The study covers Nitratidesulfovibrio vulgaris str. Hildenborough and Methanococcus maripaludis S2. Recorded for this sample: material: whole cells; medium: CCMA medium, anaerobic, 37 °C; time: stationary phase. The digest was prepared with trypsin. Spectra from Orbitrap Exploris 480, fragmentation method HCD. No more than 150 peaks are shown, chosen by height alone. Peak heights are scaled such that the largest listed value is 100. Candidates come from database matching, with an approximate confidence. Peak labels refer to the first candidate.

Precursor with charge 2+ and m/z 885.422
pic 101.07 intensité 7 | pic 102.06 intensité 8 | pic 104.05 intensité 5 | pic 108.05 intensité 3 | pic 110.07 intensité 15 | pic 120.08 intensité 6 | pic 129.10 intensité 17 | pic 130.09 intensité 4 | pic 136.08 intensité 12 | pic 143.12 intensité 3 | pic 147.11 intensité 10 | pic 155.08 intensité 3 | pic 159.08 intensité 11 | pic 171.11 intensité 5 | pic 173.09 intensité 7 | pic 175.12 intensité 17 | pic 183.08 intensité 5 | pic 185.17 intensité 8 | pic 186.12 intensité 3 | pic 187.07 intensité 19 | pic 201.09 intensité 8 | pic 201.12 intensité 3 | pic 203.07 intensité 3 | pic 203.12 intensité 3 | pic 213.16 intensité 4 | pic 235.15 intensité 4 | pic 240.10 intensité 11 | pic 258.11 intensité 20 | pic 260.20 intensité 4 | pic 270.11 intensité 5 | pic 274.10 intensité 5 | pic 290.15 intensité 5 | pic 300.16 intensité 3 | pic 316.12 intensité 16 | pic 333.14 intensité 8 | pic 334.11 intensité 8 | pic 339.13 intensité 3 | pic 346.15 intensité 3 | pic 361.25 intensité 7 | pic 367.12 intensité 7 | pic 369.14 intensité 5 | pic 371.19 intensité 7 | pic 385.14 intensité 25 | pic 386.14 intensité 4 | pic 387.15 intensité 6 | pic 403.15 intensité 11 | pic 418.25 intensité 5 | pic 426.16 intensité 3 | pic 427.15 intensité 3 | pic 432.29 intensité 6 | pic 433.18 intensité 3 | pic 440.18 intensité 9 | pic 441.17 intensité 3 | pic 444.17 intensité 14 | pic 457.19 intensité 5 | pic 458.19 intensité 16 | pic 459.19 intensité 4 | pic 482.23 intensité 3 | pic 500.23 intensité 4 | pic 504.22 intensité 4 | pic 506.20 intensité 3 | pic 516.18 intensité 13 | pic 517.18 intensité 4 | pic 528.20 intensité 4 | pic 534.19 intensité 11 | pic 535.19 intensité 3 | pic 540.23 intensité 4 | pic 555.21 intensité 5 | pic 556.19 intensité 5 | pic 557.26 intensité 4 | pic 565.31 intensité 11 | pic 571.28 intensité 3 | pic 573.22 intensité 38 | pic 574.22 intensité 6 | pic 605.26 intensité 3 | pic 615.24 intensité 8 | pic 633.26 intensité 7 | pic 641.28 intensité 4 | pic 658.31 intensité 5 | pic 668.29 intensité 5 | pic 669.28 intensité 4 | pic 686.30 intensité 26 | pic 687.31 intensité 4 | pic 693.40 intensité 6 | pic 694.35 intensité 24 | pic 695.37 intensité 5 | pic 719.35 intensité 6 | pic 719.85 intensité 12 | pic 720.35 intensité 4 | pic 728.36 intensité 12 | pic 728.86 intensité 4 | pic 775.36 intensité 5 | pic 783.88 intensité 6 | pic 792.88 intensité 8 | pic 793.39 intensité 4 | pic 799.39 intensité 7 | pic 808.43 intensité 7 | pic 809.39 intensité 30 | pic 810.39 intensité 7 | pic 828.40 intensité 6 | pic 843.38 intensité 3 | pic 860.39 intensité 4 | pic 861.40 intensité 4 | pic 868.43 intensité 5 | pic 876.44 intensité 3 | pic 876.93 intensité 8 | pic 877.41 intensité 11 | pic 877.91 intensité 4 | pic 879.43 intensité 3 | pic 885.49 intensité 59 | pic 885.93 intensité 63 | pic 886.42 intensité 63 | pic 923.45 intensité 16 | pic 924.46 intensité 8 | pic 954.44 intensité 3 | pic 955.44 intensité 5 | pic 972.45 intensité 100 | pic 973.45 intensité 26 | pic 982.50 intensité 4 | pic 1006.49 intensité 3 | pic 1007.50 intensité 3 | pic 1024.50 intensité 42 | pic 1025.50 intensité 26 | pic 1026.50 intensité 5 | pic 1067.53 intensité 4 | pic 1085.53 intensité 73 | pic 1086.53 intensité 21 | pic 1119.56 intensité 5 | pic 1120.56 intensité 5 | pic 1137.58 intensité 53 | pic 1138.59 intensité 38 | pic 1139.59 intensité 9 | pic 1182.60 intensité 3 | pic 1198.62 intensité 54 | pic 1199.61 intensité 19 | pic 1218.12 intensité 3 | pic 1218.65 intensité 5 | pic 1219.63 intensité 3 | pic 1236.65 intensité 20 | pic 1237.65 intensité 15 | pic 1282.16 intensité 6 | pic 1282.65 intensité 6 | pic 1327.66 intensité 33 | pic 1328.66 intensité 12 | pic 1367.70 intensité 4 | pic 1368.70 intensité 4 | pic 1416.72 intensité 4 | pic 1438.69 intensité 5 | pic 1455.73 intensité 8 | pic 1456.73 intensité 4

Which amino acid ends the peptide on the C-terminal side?
It is lysine (K).

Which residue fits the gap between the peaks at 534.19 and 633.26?
Difference 99.07, in line with valine (V) (residue mass 99.07).

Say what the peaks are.
1137.58: y10, 1024.50: y9, 1138.59: y10 M+1, 1025.50: y9 M+1, 385.14: b4-H2O, 1236.65: y11, 129.10: y1-H2O, 923.45: y8, 1237.65: y11 M+1, 516.18: b5-H2O, 403.15: b4, 534.19: b5, 147.11: y1, 1139.59: y10 M+2, 201.09: b2, 102.06: a1, 334.11: SDM internal, 924.46: y8 M+1, 615.24: b6-H2O, 633.26: b6, 361.25: y3, 173.09: a2, 808.43: y7, 432.29: y4, 120.08: Imm-F, 693.40: y6, 1119.56: y10-H2O, 1026.50: y9 M+2, 1218.65: y11-H2O, 183.08: b2-H2O, 104.05: Imm-M, 270.11: b3-H2O, 274.10: ASD internal, 130.09: y1-NH3, 1368.70: y12 M+1, 386.14: b4-H2O M+1, 517.18: b5-H2O M+1, 260.20: y2, 1367.70: y12, 1007.50: y9-H2O M+1, 1006.49: y9-H2O, 605.26: a6, 433.18: SDMV internal, 346.15: DMV internal, 1219.63: y11-NH3, 535.19: b5 M+1

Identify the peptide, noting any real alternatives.
EASDMVLTDDNFATIK
Confidence: confident, 99%
Could also be: none

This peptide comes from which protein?
Cation-transporting ATPase, E1-E2 family (DVU_1993, Q72AJ9, Nitratidesulfovibrio vulgaris), residues 683 to 698.

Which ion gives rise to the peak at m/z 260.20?
m/z 260.20 is y2: the last 2 residues (IK), charge 1+.

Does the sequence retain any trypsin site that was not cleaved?
Missed sites: 0.

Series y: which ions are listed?
y1, y2, y3, y4, y6, y7, y8, y9, y10, y11 and y12.